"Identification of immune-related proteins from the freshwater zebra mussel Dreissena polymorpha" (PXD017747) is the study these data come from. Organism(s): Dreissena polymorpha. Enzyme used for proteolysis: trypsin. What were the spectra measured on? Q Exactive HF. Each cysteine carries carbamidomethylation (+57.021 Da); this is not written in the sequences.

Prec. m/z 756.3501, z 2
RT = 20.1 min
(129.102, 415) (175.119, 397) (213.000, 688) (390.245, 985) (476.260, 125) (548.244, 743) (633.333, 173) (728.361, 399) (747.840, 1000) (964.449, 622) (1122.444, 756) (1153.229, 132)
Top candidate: RFEDMAEQDKSR
Confidence: high, 90%
Mods: none; Formula: C61H98N20O23S; Calculated mass: 1510.6834 Da; Error: +1.5 ppm; Intensity explained: 73%; Bonds covered: 4 of 11; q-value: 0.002; From protein: HMG box domain-containing protein (DPMN_112028, A0A9D4QPJ6); Protein positions: 58-69; Species: Dreissena polymorpha; Observed mass: 1510.686 Da; Stretches of unproven order: R1-D4, M5-E7, Q8-D9, K10-S11
Annotated peaks:
747.84  parent-17^2
390.25  y3
1122.44  b9
548.24  b4
964.45  y8
175.12  y1
633.33  y5